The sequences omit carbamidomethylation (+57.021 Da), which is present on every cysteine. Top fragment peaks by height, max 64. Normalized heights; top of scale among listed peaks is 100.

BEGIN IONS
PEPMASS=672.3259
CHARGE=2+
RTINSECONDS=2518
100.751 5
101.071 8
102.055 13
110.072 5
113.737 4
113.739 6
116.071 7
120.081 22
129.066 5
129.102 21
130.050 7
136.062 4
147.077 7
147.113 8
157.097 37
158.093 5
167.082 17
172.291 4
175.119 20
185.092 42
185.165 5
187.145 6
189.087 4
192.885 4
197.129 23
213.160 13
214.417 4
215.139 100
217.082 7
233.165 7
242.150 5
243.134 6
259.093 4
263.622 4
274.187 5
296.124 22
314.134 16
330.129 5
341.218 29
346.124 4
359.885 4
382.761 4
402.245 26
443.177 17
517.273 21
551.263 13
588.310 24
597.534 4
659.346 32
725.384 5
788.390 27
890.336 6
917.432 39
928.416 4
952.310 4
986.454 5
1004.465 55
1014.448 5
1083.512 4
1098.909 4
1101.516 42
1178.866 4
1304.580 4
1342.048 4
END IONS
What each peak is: 175.119 = y1+ +R; 274.187 = y2+ +V; 402.245 = y3+ +Q; 517.273 = y4+ +D; 588.310 = y5+ +A; 659.346 = y6+ +A; 788.390 = y7+ +E; 917.432 = y8+ +E; 1004.465 = y9+ +S; 1101.516 = y10+ +P; 551.263 = y10++; 243.134 = b2+ +EI; 158.093 = y1-NH3+; 986.454 = y9-H2O+; 1083.512 = y10-H2O+; 102.055 = a1+; 215.139 = a2+; 157.097 = int(PS-CO); 167.082 = int(PS-H2O); 185.092 = int(PS); 189.087 = int(SE-CO); 217.082 = int(SE); 259.093 = int(EE); 296.124 = int(PSE-H2O); 314.134 = int(PSE); 330.129 = int(EEA); 346.124 = int(SEE); 443.177 = int(PSEE); 101.071 = Q immonium
Proposed peptide: EIPSEEAADQVR
P(correct): 99%
Mods: none | Formula: C55H90N16O23 | Calculated mass: 1342.6365 Da | Precursor error: +0.6 ppm | Cleavages seen: 10 of 11 | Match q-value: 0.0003

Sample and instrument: Enzyme: trypsin. Acquisition was done on Q Exactive.